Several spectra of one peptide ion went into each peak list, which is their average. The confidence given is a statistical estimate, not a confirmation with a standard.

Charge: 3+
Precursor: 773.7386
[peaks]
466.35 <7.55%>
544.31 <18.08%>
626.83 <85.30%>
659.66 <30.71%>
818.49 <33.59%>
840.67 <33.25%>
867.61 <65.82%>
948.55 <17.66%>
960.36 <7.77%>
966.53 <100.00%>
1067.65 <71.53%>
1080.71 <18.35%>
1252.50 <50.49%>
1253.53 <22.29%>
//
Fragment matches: y9 966.53; y10 1067.65; b10 1252.50; b10(2+) 626.83; b15(2+) 867.61; y9-18 948.55; b15-98(2+) 818.49; b10 isotope 1253.53
Ranked matches:
- [+28.0313]-SK[+28.0313]T[+79.9663]PELS[+79.9663]PPVTPLVATPVNK[+28.0313] [40%]
- [+28.0313]-S[+79.9663]K[+28.0313]TPELS[+79.9663]PPVTPLVATPVNK[+28.0313] [15%]
Localization is not certain.

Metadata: The sample was sourced from Arabidopsis thaliana. Note that fragmentation was by CID. Fragment tolerance: 0.5 m/z.